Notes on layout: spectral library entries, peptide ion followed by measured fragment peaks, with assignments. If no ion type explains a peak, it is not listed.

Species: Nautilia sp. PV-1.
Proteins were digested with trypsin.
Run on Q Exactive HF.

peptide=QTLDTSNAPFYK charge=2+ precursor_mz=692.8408
[101.071, 65] "a(1)", [129.102, 104] "y(1)-H2O",
[130.086, 83] "y(1)-NH3", [136.076, 169] "imm(Y)",
[147.113, 142] "y(1)", [171.076, 31] "int(TS-H2O)",
[189.087, 27] "int(TS)", [202.118, 140] "a(2)",
[212.103, 348] "b(2)-H2O", [213.087, 91] "b(2)-NH3",
[217.082, 115] "int(DT)", [217.133, 62] "int(PF-CO)",
[229.118, 114] "int(LD)", [230.113, 190] "b(2)",
[245.128, 118] "int(PF)", [292.165, 61] "y(2)-H2O",
[310.176, 365] "y(2)", [325.186, 78] "b(3)-H2O",
[326.171, 36] "b(3)-NH3", [330.165, 36] "int(TLD)",
[343.195, 50] "b(3)", [408.191, 131] "int(PFY)",
[440.214, 147] "b(4)-H2O", [441.196, 28] "b(4)-NH3",
[457.243, 89] "y(3)", [512.741, 28] "y(9)-H2O++",
[536.286, 40] "y(4)-H2O", [542.246, 124] "b(5)-NH3",
[554.296, 1000] "y(4)", [625.334, 175] "y(5)",
[683.833, 427] "parent-H2O++", [722.347, 33] "y(6)-NH3",
[739.376, 189] "y(6)", [742.335, 81] "b(7)-H2O",
[813.374, 226] "b(8)-H2O", [814.361, 143] "b(8)-NH3",
[826.408, 392] "y(7)", [927.454, 372] "y(8)",
[1024.474, 39] "y(9)-H2O", [1025.463, 73] "y(9)-NH3",
[1042.482, 496] "y(9)", [1057.490, 137] "b(10)-H2O",
[1155.570, 319] "y(10)", [1256.609, 90] "y(11)"
Conf.: 99%

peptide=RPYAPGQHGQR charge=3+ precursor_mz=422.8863
[101.071, 118] "imm(Q)", [110.072, 771] "imm(H)",
[136.076, 48] "imm(Y)", [157.108, 146] "y(1)-H2O",
[175.119, 247] "y(1)", [233.129, 110] "int(PY-CO)",
[249.132, 541] "y(4)++", [254.161, 61] "b(2)",
[261.123, 34] "int(PY)", [283.139, 96] "int(PGQ)",
[303.177, 54] "y(2)", [304.649, 123] "y(5)-NH3++",
[332.159, 38] "int(PYA)", [343.172, 61] "y(3)-NH3",
[360.198, 1000] "y(3)", [381.685, 121] "y(7)-NH3++",
[390.198, 194] "y(7)++", [399.214, 51] "b(3)-H2O",
[429.213, 35] "int(PYAP)", [460.266, 360] "a(4)",
[471.236, 52] "b(4)-NH3", [488.261, 814] "b(4)",
[497.257, 713] "y(4)", [608.290, 103] "y(5)-NH3",
[614.339, 121] "a(6)", [625.312, 158] "y(5)",
[642.335, 460] "b(6)", [665.311, 127] "y(6)-NH3",
[682.337, 250] "y(6)", [742.397, 284] "a(7)",
[762.362, 59] "y(7)-NH3", [770.391, 383] "b(7)",
[779.389, 173] "y(7)", [850.429, 51] "y(8)"
Conf.: 99%

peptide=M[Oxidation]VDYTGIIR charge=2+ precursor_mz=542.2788
[136.076, 155] "imm(Y)", [175.119, 231] "y(1)",
[183.113, 35] "b(2)-CH4SO", [219.116, 892] "a(2)",
[247.110, 209] "b(2)", [271.176, 51] "y(2)-NH3",
[288.203, 102] "y(2)", [298.139, 31] "b(3)-CH4SO",
[362.137, 160] "b(3)", [401.287, 46] "y(3)",
[441.282, 43] "y(4)-NH3", [458.308, 268] "y(4)",
[510.279, 138] "parent-CH4SO++", [559.354, 290] "y(5)",
[722.418, 547] "y(6)", [837.446, 1000] "y(7)",
[936.511, 169] "y(8)"
Conf.: 99%

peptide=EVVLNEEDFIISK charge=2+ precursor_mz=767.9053
[120.081, 392] "imm(F)", [129.102, 490] "y(1)-H2O",
[147.112, 179] "y(1)", [185.164, 121] "int(VL-CO)",
[201.123, 782] "a(2)", [211.107, 132] "b(2)-H2O",
[213.159, 168] "int(VL)", [228.133, 108] "int(LN)",
[229.118, 1000] "b(2)", [234.144, 388] "y(2)",
[328.185, 309] "b(3)", [347.228, 328] "y(3)",
[607.376, 140] "y(5)", [851.449, 284] "y(7)",
[980.494, 270] "y(8)", [1094.541, 574] "y(9)",
[1207.611, 356] "y(10)"
Conf.: 99%